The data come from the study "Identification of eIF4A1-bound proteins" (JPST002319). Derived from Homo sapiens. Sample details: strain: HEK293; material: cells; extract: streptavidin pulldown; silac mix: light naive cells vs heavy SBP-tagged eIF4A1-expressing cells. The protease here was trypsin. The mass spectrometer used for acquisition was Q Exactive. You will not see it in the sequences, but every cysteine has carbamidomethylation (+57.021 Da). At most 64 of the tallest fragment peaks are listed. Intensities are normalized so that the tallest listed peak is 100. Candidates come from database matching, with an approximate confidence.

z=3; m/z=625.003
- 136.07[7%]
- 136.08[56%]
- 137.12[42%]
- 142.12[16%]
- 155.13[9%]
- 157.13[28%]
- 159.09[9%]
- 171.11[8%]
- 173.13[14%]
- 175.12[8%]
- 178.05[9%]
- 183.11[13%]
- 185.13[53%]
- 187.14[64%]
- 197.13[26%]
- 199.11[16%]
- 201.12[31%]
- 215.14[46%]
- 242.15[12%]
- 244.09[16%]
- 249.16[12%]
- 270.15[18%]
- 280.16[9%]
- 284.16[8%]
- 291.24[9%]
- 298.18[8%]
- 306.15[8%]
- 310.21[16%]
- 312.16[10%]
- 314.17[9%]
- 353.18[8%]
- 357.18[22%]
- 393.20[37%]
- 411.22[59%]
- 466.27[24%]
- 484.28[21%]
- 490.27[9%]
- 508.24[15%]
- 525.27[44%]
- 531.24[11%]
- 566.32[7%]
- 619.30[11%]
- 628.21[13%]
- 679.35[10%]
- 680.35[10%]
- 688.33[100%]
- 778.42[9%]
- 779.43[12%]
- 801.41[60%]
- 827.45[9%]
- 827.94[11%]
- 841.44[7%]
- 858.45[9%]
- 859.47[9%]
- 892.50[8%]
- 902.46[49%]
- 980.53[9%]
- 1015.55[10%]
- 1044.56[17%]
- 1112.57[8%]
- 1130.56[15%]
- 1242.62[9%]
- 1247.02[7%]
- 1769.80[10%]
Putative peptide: ITISSLQDLTLYNPER(+10) (confidence 99%)
Molecular formula: C76[13C]6H135N17[15N]4O28
Theoretical neutral mass: 1871.9868 Da
Explained intensity: 62%
Backbone bonds with an ion: 10 of 15
Protein's organism: Homo sapiens
Precursor neutral mass: 1871.987 Da
Identified fragments: 185.13 is y(1), 314.17 is y(2), 411.22 is y(3), 525.27 is y(4), 688.33 is y(5), 801.41 is y(6), 902.46 is y(7), 1015.55 is y(8), 1130.56 is y(9), 215.14 is b(2), 858.45 is b(8), 508.24 is y(4)-NH3, 1112.57 is y(9)-H2O, 197.13 is b(2)-H2O, 310.21 is b(3)-H2O, 484.28 is b(5)-H2O, 841.44 is b(8)-NH3, 187.14 is a(2), 173.13 is int. IS-CO, 183.11 is int. IS-H2O, 201.12 is int. IS, 242.15 is int. LQ, 244.09 is int. QD, 357.18 is int. LQD, 136.08 is immonium Y